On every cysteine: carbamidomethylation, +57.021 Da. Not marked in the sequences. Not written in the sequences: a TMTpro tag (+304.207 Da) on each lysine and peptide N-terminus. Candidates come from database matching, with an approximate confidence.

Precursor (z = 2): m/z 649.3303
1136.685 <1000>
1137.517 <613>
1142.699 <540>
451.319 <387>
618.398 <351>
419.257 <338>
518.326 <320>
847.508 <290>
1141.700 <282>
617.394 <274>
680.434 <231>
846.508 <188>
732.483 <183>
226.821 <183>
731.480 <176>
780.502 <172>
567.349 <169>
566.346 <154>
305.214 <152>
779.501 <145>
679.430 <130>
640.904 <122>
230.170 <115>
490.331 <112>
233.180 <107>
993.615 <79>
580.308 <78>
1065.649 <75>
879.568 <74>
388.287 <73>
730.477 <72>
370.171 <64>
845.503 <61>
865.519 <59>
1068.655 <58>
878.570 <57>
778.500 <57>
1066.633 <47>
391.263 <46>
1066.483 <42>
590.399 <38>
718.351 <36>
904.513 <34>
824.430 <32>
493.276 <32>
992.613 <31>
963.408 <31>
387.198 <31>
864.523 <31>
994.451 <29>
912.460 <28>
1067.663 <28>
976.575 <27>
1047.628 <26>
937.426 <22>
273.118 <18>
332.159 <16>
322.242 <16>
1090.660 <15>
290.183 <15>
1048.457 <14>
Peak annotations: 387.198 = y3, 718.351 = y6, 493.276 = b2, 580.308 = b3, 824.430 = b5, 273.118 = y2-NH3, 370.171 = y3-NH3, 305.214 = cleaved tag
Suggested sequence: GMSPFSPDR, 90%
PTMs: only the fixed ones; Formula: C50[13C]7H89N13[15N]2O17S; Monoisotopic mass: 1296.6457 Da; Error: +0.3 ppm; Explained intensity: 5%; Measured neutral mass: 1296.646 Da

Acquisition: Proteins were subjected to digestion with trypsin. Measured on Orbitrap Fusion Lumos.